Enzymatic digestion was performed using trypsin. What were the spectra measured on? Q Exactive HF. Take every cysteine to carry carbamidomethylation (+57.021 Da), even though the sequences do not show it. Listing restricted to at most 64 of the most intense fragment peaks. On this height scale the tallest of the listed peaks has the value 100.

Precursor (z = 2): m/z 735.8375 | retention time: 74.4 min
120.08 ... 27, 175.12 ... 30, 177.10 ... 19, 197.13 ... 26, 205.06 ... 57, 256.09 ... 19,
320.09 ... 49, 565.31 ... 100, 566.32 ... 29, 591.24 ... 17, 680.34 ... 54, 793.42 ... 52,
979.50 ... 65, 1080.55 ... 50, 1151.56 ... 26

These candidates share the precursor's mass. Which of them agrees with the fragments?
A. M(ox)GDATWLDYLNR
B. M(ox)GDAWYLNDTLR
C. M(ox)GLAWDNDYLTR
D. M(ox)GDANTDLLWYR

Best fit: A
The b and y ion matches total 9 for A, 5 for B, 2 for C and 5 for D.

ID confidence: secure
Fragment ions: y1 175.12, b2 205.06, b3-CH4SO 256.09, b3 320.09, y4 565.31, y5 680.34, y6 793.42, y7 979.50, y8 1080.55, y9 1151.56